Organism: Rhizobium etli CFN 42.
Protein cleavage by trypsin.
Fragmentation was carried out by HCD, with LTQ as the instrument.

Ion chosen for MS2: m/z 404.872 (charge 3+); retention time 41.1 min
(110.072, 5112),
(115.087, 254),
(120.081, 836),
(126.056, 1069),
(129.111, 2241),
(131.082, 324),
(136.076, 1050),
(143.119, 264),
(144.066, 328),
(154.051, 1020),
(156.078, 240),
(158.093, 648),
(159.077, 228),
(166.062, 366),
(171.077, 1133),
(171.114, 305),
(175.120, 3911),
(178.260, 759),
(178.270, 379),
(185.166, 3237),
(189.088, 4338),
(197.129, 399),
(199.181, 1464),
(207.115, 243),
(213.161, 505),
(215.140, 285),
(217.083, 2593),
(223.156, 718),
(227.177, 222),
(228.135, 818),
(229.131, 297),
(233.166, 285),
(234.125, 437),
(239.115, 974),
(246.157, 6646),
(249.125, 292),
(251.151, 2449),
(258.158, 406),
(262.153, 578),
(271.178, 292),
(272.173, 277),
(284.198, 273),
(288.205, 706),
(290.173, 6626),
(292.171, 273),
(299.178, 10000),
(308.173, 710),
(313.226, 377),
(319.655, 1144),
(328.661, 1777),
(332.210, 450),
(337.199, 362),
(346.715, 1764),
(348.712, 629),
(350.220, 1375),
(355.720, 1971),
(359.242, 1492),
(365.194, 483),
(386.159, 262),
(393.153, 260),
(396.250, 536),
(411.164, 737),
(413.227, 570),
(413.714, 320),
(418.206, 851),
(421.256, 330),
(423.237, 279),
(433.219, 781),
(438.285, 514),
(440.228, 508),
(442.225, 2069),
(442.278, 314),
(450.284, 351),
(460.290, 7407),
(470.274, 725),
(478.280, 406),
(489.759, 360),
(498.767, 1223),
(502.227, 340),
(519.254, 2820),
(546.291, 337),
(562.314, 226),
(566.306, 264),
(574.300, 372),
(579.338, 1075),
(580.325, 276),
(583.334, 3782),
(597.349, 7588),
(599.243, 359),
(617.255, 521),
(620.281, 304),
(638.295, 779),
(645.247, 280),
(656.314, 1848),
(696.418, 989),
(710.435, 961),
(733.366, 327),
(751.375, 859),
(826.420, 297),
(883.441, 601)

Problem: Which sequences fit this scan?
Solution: SELGGLHTGDAR
Est. probability: 0.99

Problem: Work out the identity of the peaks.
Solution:
  175.12 y1
  246.16 y2
  418.21 y4
  519.25 y5
  656.31 y6
  328.66 y6^2
  826.42 y8
  413.71 y8^2
  883.44 y9
  442.23 y9^2
  498.77 y10^2
  217.08 b2
  158.09 y1-NH3
  229.13 y2-NH3
  502.23 y5-NH3
  319.66 y6-H2O^2
  433.22 y9-H2O^2
  489.76 y10-H2O^2
  189.09 a2
  228.14 int. LGG
  308.17 int. GLH
  365.19 int. GGLH
  411.16 int. HTGD
  110.07 immonium H

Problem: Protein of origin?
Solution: Sulfate adenylyltransferase subunit 1 (cysN, Q2KB49), residues 440 to 451.

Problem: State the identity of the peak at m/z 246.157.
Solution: m/z 246.157 is assigned as y2, that is, the last 2 residues (AR), charge 1+.